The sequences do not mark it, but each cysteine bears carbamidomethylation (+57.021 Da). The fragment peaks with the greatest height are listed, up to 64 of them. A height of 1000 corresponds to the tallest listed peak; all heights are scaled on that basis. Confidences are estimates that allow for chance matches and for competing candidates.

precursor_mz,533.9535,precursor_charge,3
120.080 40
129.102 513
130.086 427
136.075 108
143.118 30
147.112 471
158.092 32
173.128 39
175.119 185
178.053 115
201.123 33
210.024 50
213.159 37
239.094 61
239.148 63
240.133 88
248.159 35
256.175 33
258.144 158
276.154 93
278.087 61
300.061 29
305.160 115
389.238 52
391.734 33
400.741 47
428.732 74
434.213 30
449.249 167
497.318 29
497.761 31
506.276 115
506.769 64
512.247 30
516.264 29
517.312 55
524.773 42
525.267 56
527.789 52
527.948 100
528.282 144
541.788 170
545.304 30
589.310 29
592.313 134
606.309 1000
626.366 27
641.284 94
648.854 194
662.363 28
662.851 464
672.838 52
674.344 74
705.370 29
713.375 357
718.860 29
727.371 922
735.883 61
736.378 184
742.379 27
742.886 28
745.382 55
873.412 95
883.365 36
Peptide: VRQLERDNAELEK - 0.99
Mods: none; Molecular formula: C66H114N22O24; Calculated mass: 1598.8376 Da; Bond coverage: 10 of 12; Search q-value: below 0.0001; Order not shown by the fragments: V1-R2, Q3-L4
Identified fragments: 147.11 -> y1 +K, 276.15 -> y2 +E, 389.24 -> y3 +L, 589.31 -> y5 +AE, 672.84 -> y11++, 256.18 -> b2 +VR, 497.32 -> b4 +QL, 626.37 -> b5 +E, 391.73 -> b6++ +R, 449.25 -> b7++ +D, 506.28 -> b8++ +N, 541.79 -> b9++ +A, 606.31 -> b10++ +E, 662.85 -> b11++ +L, 727.37 -> b12++ +E, 129.10 -> y1-H2O, 130.09 -> y1-NH3, 258.14 -> y2-H2O, 742.38 -> y12-NH3++, 239.15 -> b2-NH3, 120.08 -> b2-NH3++, 497.76 -> b8-NH3++, 718.86 -> b12-NH3++, 527.95 -> precursor-H2O+++, 528.28 -> precursor-NH3+++, 742.89 -> y12-NH3++ 13C

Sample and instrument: The study's record names Homo sapiens and Mus musculus. Peptides were produced with trypsin as the protease. The experiment used Q Exactive as its mass spectrometer.